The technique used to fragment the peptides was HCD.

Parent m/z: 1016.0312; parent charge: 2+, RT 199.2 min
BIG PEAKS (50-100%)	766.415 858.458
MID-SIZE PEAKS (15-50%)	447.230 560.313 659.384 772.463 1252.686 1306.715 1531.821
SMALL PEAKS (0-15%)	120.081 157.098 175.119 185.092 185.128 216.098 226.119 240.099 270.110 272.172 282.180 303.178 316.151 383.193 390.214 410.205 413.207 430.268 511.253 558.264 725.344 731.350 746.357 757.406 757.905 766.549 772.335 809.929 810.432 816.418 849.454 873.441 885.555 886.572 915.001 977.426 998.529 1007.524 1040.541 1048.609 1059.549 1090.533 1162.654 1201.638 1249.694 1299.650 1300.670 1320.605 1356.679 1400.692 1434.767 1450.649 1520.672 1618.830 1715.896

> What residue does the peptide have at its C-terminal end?
Arginine, written R.

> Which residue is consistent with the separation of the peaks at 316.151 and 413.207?
A difference of 97.056 is observed; it matches proline (P), residue mass 97.053.

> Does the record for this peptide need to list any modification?
No modifications to list.

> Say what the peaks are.
internal PS-28 157.098, y1 175.119, internal PS 185.092, internal SQ 216.098, internal PQ 226.119, y2 303.178, b3 316.151, y3 390.214, internal PSPQ 410.205, b4 413.207, y4 447.230, y5 560.313, y6 659.384, b7 725.344, y14-18^2+ 757.406, y14-17^2+ 757.905, y14^2+ 766.415, y7 772.463, y15^2+ 809.929, y15^2+ 13C 810.432, y16-18^2+ 849.454, y16^2+ 858.458, y8 885.555, y17^2+ 915.001, precursor-17^2+ 1007.524, y9 1048.609, y10 1162.654, y11 1249.694, y12 1306.715, y13 1434.767, y14 1531.821, y15 1618.830, y16 1715.896

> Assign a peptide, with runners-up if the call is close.
SDLPSPQGSNYLIVLGSQR
Certainty: 99%
Competing matches: none in contention

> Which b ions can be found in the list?
b3, b4 and b7.

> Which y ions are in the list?
y1, y2, y3, y4, y5, y6, y7, y8, y9, y10, y11, y12, y13, y14, y15, y16 and y17.